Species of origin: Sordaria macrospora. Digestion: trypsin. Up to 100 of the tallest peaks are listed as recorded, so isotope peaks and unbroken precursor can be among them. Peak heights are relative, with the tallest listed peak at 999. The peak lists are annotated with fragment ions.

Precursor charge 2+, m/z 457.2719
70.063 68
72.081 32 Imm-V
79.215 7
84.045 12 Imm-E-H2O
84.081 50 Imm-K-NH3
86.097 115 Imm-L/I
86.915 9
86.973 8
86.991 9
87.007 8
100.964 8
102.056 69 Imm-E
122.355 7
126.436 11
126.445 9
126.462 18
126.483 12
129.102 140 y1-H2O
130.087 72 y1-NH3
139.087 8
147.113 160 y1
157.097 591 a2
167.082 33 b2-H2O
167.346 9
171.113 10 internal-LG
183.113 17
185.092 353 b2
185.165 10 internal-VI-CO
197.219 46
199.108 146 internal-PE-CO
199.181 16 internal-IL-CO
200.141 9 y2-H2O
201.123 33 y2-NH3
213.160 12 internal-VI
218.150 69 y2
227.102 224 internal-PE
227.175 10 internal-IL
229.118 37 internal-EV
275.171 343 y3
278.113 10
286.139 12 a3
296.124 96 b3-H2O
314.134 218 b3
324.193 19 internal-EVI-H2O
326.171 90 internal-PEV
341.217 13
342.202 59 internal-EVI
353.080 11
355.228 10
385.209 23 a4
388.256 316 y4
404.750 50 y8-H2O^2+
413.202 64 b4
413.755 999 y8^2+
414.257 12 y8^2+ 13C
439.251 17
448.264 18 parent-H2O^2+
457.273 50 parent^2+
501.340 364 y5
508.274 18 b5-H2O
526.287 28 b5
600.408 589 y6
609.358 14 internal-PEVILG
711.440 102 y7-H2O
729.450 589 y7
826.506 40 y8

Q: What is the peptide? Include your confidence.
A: SPEVILGAK [0.99]

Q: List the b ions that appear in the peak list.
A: b2, b3, b4 and b5.

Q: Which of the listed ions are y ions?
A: y1, y2, y3, y4, y5, y6, y7 and y8.

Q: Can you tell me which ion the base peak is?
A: m/z 413.755 = y8^2+; the last 8 residues (PEVILGAK), charge 2+.